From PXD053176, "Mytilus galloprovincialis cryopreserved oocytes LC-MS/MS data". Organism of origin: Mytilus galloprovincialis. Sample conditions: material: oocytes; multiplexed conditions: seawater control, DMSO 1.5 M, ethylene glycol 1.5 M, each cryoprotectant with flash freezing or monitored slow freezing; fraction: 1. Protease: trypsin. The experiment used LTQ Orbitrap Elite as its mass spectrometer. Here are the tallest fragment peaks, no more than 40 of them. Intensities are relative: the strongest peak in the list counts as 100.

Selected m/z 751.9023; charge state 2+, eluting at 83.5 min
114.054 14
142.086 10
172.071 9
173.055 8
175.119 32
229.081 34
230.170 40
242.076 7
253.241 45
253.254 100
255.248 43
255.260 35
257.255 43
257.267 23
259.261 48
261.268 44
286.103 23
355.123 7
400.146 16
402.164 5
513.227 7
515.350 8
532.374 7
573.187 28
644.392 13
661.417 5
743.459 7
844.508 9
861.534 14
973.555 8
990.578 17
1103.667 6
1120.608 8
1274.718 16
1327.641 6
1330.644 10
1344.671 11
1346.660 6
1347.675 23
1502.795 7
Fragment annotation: y1 +R at 175.119, y2 +K(tmt) at 532.374, y3 +E at 661.417, y5 +TV at 861.534, y6 +E at 990.578, y7 +L at 1103.667, y9 +GN at 1274.718, b1 +(ac)-A at 114.054, b2 +D at 229.081, b3 +G at 286.103, b4 +N at 400.146, b5 +L at 513.227, y2-NH3 at 515.350, y3-NH3 at 644.392, y4-NH3 at 743.459, y5-NH3 at 844.508, y6-NH3 at 973.555, precursor at 1502.795, cleaved tag at 230.170
Interpretation: (ac)-ADGNLETVEK(tmt)R
Confidence: high
Alternative assignments: nothing close
Modified residues: acetylation on the N-terminus and a TMT 6/10/11-plex tag on K10 | Molecular formula: C60[13C]4H108N17[15N]O23 | Theoretical neutral mass: 1501.7939 Da | Precursor error: -2.6 ppm | Cleavages seen: 9 of 10 | Protein: Dynactin 3 (MGAL_10B068847, A0A8B6HTG9) | Location: 2-12 | Order not fixed by the main ion series: T7-V8